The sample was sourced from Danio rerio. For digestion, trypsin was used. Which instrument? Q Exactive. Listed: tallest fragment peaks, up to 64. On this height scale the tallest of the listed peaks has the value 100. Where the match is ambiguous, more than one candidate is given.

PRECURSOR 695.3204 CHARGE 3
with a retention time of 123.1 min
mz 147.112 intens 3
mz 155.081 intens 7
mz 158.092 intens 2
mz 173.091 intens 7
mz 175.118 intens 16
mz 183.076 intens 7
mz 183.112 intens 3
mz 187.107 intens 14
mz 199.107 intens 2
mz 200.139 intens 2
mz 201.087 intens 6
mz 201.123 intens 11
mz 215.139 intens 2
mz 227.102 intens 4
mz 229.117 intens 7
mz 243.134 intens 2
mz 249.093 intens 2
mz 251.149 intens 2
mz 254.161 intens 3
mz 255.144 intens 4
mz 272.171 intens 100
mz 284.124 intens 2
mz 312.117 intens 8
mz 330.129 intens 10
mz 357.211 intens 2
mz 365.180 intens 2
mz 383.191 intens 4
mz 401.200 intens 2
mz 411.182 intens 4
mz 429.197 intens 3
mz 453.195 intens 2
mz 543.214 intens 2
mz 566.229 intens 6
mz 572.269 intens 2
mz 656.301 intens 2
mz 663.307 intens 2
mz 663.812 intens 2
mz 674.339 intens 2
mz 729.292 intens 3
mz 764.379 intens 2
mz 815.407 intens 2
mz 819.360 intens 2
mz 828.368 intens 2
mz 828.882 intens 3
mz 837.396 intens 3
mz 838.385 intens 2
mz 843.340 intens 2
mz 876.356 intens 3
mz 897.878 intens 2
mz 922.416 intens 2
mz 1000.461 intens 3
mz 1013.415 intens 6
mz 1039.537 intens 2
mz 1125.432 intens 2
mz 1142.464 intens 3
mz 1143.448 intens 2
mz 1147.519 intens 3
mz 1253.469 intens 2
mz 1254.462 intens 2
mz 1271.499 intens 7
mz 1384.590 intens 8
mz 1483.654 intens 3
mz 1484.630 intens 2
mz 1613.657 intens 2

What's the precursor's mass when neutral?
2082.939 Da, found by subtracting 1.00728 from the m/z and multiplying the difference by 3.

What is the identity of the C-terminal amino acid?
Arginine, i.e. R.

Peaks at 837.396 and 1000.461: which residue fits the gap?
Observed difference: 163.065. Matching residue: tyrosine (Y). Residue mass: 163.063.

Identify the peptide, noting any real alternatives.
EAEVIEEHFYHQQGDPR
Confidence: secure, 99%

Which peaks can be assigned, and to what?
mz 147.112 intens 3 ?
mz 155.081 intens 7 ?
mz 158.092 intens 2 y(1)-17
mz 173.091 intens 7 a(2)
mz 175.118 intens 16 y(1)
mz 183.076 intens 7 b(2)-18
mz 183.112 intens 3 ?
mz 187.107 intens 14 ?
mz 199.107 intens 2 ?
mz 200.139 intens 2 ?
mz 201.087 intens 6 b(2)
mz 201.123 intens 11 internal-EV-28
mz 215.139 intens 2 internal-IE-28
mz 227.102 intens 4 ?
mz 229.117 intens 7 internal-EV
mz 243.134 intens 2 internal-IE
mz 249.093 intens 2 ?
mz 251.149 intens 2 ?
mz 254.161 intens 3 y(2)-18
mz 255.144 intens 4 y(2)-17
mz 272.171 intens 100 y(2)
mz 284.124 intens 2 ?
mz 312.117 intens 8 b(3)-18
mz 330.129 intens 10 b(3)
mz 357.211 intens 2 ?
mz 365.180 intens 2 ?
mz 383.191 intens 4 ?
mz 401.200 intens 2 a(4)
mz 411.182 intens 4 b(4)-18
mz 429.197 intens 3 b(4)
mz 453.195 intens 2 ?
mz 543.214 intens 2 ?
mz 566.229 intens 6 ?
mz 572.269 intens 2 y(5)
mz 656.301 intens 2 ?
mz 663.307 intens 2 ?
mz 663.812 intens 2 ?
mz 674.339 intens 2 ?
mz 729.292 intens 3 ?
mz 764.379 intens 2 ?
mz 815.407 intens 2 ?
mz 819.360 intens 2 y(13)-18^2
mz 828.368 intens 2 y(13)^2
mz 828.882 intens 3 ?
mz 837.396 intens 3 y(7)
mz 838.385 intens 2 ?
mz 843.340 intens 2 ?
mz 876.356 intens 3 ?
mz 897.878 intens 2 b(15)-18^2
mz 922.416 intens 2 ?
mz 1000.461 intens 3 y(8)
mz 1013.415 intens 6 ?
mz 1039.537 intens 2 ?
mz 1125.432 intens 2 ?
mz 1142.464 intens 3 ?
mz 1143.448 intens 2 ?
mz 1147.519 intens 3 y(9)
mz 1253.469 intens 2 ?
mz 1254.462 intens 2 ?
mz 1271.499 intens 7 ?
mz 1384.590 intens 8 b(11)
mz 1483.654 intens 3 ?
mz 1484.630 intens 2 ?
mz 1613.657 intens 2 ?

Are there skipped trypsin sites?
Missed cleavages: none.